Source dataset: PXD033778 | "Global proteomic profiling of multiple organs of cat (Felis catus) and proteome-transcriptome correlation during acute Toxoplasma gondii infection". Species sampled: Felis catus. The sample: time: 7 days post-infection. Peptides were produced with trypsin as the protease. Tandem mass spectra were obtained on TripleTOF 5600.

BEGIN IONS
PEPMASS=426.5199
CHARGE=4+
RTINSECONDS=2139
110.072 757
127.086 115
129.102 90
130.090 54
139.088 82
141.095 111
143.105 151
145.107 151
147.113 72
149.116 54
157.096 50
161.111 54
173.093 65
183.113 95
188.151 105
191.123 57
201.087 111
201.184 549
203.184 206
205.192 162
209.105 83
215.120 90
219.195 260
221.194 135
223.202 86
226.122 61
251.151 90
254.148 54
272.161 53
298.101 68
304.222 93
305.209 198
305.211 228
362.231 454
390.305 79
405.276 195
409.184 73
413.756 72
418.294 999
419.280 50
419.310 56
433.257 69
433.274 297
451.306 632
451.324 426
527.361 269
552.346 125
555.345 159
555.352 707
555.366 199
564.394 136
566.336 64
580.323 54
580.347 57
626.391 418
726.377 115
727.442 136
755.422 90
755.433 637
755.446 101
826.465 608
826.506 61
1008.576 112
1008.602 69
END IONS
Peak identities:
418.294  b(1)+
110.072  immonium H
555.352  b(2)+
755.433  b(4)+
826.465  b(5)+
451.324  y(1)+
626.391  b(3)+
527.361  a(2)+
305.211  tag ion
564.394  y(2)+
1008.576  b(7)-H2O+
201.087  AE internal
390.305  a(1)+
173.093  AE-CO internal
566.336  y(8)-NH3++
254.148  AIS-H2O internal
272.161  AIS internal
Putative peptide: (itraq8)-LHAEAISLLK(itraq8), 99%
Modified residues: an iTRAQ 8-plex tag on the N-terminus and an iTRAQ 8-plex tag on K10; Molecular formula: C64[13C]14H135N19[15N]2O20; Precursor mass error: -5.7 ppm; Source protein: Vacuolar protein sorting-associated protein 11 homolog (VPS11, A0ABI7ZQN3); Location: 646-655; Observed mass: 1702.050 Da; Order not fixed by the main ion series: I6-L8